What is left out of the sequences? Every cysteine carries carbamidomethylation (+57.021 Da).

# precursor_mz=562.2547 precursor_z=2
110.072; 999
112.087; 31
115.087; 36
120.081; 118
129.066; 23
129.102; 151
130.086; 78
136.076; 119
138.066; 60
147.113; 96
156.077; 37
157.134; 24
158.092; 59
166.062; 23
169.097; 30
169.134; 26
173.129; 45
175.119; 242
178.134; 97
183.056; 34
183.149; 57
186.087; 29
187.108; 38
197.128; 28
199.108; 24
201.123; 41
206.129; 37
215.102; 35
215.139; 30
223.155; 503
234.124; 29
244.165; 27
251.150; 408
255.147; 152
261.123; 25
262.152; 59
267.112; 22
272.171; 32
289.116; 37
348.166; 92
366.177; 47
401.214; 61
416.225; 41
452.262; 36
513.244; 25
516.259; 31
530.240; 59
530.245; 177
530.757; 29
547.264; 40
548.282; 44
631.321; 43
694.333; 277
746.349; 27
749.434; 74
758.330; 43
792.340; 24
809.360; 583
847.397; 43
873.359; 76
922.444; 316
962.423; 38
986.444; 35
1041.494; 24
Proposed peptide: HLDFM(+15.99)ASMR
Assignment confidence: more likely than not
Next best: HLDFMASM(+15.99)R (less likely)
Same sequence; the site is what is uncertain.
Observed mass: 1122.495 Da
Fragment annotation (top candidate): 110.072 = imm H; 809.360 = y7-CH4SO; 223.155 = a2; 251.150 = b2; 922.444 = y8-CH4SO; 694.333 = y6-CH4SO; 175.119 = y1; 120.081 = imm F; 348.166 = b3-H2O; 873.359 = y7; 158.092 = y1-NH3; 366.177 = b3; 758.330 = y6; 547.264 = y5-CH4SO; 986.444 = y8; 112.087 = imm R-NH3; 513.244 = b4

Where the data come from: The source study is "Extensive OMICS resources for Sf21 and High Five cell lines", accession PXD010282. The study covers Spodoptera frugiperda and Trichoplusia ni. Sample conditions: strain: Sf21; material: cells; extract: tryptic peptides, high pH reversed-phase prefractionated; method: MaxQuant Andromeda peak list, HCD FTMS. The protein sample was treated with trypsin for digestion. Processing: isotope clusters collapsed and converted to charge 1; other peaks left as measured.